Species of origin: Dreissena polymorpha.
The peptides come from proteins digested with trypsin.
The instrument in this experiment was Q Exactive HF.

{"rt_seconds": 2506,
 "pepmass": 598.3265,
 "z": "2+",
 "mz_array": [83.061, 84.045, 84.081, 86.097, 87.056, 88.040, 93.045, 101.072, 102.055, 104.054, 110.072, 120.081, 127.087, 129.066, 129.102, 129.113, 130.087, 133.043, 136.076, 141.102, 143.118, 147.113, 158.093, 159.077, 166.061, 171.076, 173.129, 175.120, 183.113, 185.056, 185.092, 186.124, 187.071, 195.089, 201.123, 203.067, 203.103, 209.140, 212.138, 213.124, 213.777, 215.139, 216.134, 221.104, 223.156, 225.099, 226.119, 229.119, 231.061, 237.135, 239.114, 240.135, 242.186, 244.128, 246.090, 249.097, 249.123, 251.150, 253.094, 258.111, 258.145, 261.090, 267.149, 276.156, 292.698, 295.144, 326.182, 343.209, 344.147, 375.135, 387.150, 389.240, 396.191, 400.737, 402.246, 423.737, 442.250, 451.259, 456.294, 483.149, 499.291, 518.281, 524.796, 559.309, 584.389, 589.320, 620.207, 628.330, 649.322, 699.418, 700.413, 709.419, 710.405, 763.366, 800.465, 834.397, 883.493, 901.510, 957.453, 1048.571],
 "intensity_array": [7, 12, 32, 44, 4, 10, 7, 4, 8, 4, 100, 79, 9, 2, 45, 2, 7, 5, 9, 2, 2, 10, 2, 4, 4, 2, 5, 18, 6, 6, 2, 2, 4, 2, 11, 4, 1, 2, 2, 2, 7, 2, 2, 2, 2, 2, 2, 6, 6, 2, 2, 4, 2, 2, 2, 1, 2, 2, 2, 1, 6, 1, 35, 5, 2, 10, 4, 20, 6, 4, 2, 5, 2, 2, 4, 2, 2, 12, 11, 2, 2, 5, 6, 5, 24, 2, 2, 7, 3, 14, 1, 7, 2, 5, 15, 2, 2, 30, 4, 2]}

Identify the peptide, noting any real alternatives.
  FFTTDKLPAR (high, 99%)

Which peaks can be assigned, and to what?
- immonium K-NH3, 84.081
- immonium L/I, 86.097
- immonium D, 88.040
- immonium F, 120.081
- immonium R, 129.113
- y1-NH3, 158.093
- y1, 175.120
- internal TT-H2O, 185.092
- internal TT, 203.103
- internal DK-CO, 216.134
- internal KL, 242.186
- internal DK, 244.128
- internal FT, 249.123
- a2, 267.149
- y5++, 292.698
- b2, 295.144
- y3-NH3, 326.182
- y3, 343.209
- b3, 396.191
- y7++, 400.737
- y8-H2O++, 442.250
- y8++, 451.259
- y4, 456.294
- y9++, 524.796
- y5, 584.389
- precursor-H2O++, 589.320
- y6, 699.418
- y7, 800.465
- y8-H2O, 883.493
- y8, 901.510
- y9, 1048.571

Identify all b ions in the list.
b2 and b3.